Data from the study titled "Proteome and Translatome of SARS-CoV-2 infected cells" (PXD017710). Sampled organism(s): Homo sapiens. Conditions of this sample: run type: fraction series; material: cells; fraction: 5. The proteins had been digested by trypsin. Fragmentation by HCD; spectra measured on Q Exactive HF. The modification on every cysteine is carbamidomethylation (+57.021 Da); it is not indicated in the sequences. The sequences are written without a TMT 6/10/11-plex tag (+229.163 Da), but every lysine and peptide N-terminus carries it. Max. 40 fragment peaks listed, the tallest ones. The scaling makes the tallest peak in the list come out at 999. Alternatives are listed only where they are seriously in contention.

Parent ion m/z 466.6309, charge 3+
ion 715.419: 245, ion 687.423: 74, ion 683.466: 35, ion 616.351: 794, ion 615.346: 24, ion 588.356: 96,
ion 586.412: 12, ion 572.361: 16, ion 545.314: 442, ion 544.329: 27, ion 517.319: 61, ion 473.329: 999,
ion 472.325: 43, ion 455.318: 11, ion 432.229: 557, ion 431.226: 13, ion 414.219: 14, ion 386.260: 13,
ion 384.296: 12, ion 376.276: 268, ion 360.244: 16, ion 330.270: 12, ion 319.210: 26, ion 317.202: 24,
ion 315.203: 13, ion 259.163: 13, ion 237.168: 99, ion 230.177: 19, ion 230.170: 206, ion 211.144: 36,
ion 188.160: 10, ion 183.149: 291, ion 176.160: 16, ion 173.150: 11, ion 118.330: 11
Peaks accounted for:
183.149,int. PI-CO
211.144,int. PI
230.170,intact tag
237.168,y2^2
317.202,b1
376.276,y1
414.219,b2-H2O
432.229,b2
455.318,y2-H2O
473.329,y2
517.319,a3
545.314,b3
586.412,y3
588.356,a4
616.351,b4
683.466,y4
687.423,a5
715.419,b5
Top candidate: SDIAVPIPK
How sure: confident
Could also be: -
Mods: only the fixed ones; Elemental formula: C59[13C]8H114N12[15N]2O17; Monoisotopic mass: 1396.8695 Da; Matched intensity: 93%; Bond coverage: 8 of 8; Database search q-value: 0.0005; Source protein: Quinone oxidoreductase (CRYZ, Q08257); Protein's organism: Homo sapiens; Neutral mass: 1396.871 Da; Order taken from the database: none